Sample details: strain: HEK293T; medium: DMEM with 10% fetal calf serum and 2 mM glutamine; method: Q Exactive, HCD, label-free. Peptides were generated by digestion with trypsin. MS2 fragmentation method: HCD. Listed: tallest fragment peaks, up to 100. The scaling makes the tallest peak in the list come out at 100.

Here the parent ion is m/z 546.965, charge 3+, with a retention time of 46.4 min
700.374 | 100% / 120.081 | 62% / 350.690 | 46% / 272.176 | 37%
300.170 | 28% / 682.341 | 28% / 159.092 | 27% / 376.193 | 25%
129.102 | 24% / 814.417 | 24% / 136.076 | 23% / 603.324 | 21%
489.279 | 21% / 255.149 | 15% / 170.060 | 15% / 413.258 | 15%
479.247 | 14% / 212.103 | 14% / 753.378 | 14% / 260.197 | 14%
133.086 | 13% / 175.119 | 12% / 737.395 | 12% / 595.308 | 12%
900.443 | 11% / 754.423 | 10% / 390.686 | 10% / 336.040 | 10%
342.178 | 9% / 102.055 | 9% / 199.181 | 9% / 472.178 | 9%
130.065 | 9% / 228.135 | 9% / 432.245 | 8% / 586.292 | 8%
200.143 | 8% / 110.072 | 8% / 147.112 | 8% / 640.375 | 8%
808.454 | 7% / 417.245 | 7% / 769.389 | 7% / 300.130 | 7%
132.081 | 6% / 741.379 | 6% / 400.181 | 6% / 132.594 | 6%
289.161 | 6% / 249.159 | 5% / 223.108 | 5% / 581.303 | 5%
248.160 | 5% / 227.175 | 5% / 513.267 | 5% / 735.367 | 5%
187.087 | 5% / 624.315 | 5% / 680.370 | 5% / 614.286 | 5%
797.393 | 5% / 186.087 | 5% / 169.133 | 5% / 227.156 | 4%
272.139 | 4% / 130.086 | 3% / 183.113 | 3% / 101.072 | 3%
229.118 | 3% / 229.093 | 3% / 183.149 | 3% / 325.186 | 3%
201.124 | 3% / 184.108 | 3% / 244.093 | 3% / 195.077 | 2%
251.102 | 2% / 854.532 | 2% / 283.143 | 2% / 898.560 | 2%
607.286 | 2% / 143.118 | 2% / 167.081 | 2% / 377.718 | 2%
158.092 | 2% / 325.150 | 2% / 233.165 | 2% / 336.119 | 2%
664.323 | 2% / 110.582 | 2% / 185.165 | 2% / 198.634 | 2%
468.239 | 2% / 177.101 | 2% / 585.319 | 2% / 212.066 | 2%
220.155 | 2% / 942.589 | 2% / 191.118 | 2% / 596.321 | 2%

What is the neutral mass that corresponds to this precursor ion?
Multiplying (m/z − 1.00728) by 3 gives a neutral mass of 1637.873 Da.

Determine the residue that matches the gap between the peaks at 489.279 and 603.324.
Difference 114.045, in line with asparagine (N) (residue mass 114.043).

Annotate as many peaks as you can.
mz,ion
158.092,y1-NH3
159.092,immonium W
175.119,y1
183.113,internal LS-H2O
184.108,internal NP-CO
186.087,internal NA
199.181,internal LL-CO
201.124,internal LS
212.103,internal NP
227.175,internal LL
228.135,internal LN
229.093,internal NN
272.139,y2-NH3
272.176,a2
289.161,y2
300.130,internal NNA
300.170,b2
325.186,internal PNL
342.178,y6-NH3 2+
350.690,y6 2+
376.193,y3
413.258,b3
489.279,y4
585.319,y5-H2O
586.292,y5-NH3
603.324,y5
640.375,b5
700.374,y6
737.395,b6-NH3
754.423,b6
797.393,y7-NH3
814.417,y7

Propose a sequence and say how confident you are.
1. WLLLNNANPNLSNR, high